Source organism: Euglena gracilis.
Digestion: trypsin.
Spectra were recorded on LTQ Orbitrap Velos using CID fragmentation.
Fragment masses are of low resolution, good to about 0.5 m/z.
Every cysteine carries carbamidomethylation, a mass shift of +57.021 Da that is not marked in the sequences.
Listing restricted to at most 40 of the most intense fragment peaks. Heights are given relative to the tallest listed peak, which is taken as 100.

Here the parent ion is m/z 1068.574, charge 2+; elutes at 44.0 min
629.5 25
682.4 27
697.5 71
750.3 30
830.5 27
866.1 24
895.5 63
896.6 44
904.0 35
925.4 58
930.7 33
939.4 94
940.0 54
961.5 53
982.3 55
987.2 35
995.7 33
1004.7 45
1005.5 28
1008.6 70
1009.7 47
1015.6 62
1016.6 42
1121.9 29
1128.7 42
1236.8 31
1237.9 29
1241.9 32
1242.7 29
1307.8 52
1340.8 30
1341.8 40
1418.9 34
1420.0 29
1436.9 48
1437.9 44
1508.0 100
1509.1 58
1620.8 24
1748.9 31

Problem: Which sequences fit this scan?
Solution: KSDANLAEADIIVVNGHEIK
Certainty: very strong
Alternatives: none

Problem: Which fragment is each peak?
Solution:
* 629.5 = b6+
* 682.4 = b7-H2O+
* 697.5 = y6+
* 895.5 = y8+
* 896.6 = y8+ iso1
* 995.7 = b19++ or y19-H2O++
* 1004.7 = y19++
* 1008.6 = y9+
* 1009.7 = y9+ iso1
* 1015.6 = b10+
* 1016.6 = b10+ iso1
* 1121.9 = y10+
* 1128.7 = b11+
* 1236.8 = y11+
* 1237.9 = y11+ iso1
* 1241.9 = b12+
* 1242.7 = b12+ iso1
* 1307.8 = y12+
* 1340.8 = b13+
* 1436.9 = y13+
* 1437.9 = y13+ iso1
* 1508.0 = y14+
* 1509.1 = y14+ iso1
* 1620.8 = y15+

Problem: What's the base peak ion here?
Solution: m/z 1508.0 is labelled y14+, which refers to the last 14 residues (AEADIIVVNGHEIK), charge 1+.

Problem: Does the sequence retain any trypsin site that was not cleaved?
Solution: 1 in total, after K1.